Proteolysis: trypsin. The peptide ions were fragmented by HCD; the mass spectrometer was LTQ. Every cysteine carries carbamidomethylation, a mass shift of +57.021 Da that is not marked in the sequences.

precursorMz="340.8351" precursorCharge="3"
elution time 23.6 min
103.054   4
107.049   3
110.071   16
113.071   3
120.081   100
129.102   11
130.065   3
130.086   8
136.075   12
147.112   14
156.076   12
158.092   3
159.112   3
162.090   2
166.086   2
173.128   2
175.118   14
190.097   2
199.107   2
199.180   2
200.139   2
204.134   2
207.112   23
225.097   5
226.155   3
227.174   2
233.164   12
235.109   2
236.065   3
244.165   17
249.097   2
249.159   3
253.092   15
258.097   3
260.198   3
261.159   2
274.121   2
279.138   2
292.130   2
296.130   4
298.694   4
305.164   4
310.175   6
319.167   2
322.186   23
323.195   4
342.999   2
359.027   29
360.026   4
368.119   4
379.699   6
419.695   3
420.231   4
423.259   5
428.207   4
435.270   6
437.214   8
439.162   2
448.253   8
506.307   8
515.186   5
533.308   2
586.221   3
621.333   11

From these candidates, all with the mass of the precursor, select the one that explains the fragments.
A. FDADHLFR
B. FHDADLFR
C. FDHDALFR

C.

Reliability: very high, 99%
Matched peaks:
mz,ion
175.12,y(1)+
322.19,y(2)+
435.27,y(3)+
506.31,y(4)+
621.33,y(5)+
379.70,y(6)++
437.21,y(7)++
515.19,b(4)+
258.10,b(4)++
586.22,b(5)+
158.09,y(1)-NH3+
428.21,y(7)-H2O++
235.11,a(2)+
225.10,internal DH-CO
233.16,internal LF-CO
253.09,internal DH
261.16,internal LF
368.12,internal DHD
110.07,immonium H
120.08,immonium F